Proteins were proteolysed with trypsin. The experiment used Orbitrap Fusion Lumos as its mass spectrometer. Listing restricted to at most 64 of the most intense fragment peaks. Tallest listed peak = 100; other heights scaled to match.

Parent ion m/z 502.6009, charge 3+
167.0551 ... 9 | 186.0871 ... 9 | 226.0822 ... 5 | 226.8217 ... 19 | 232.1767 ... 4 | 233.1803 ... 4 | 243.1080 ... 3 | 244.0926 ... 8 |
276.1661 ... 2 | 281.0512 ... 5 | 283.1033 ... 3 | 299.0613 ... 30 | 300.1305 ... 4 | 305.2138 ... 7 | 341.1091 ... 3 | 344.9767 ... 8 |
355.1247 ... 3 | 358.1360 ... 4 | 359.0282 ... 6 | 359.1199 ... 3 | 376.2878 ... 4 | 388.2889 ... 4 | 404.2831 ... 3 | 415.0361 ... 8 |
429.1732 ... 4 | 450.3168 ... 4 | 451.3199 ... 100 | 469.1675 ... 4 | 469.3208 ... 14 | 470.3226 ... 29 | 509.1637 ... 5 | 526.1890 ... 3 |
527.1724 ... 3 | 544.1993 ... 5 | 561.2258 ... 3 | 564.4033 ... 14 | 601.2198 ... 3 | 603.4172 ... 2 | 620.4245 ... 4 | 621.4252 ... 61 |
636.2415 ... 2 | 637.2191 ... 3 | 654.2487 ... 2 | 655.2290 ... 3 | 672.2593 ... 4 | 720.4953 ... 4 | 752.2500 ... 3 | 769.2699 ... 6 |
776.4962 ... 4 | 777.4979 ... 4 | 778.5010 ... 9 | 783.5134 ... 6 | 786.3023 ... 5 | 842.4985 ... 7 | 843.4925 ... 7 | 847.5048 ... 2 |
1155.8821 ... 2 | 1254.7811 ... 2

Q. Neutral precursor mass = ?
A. Taking the proton mass 1.00728 off the m/z and then multiplying by 3 gives 1504.781 Da.

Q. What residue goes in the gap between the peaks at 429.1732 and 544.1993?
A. It works out to 115.0261, which fits aspartate (D) (residue mass 115.0269).

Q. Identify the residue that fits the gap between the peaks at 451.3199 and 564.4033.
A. Peak-to-peak difference 113.0834; matches leucine or isoleucine (L/I), residue mass 113.0841.

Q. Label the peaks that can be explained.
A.
y1	451.32
y2	564.40
y3	621.43
y4	720.50
b2	186.09
b3	300.13
b4	429.17
b5	544.20
b6	672.26
b7	786.30
y3-H2O	603.42
b3-NH3	283.10
b5-H2O	526.19
b5-NH3	527.17
b6-H2O	654.25
b6-NH3	655.23
b7-NH3	769.27
int(NE-H2O)	226.08
int(QN)	243.11
int(NE)	244.09
int(NED-H2O)	341.11
int(DQN)	358.14
int(NED)	359.12
whole tag	305.21

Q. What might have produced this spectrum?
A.
1) GQNEDQNVGIK[TMTpro] (prob. 0.99)

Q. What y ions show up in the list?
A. y1, y2, y3 and y4.

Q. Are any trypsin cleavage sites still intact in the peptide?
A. Zero.

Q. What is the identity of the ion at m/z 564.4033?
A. m/z 564.4033 = y2; the last 2 residues (IK), charge 1+.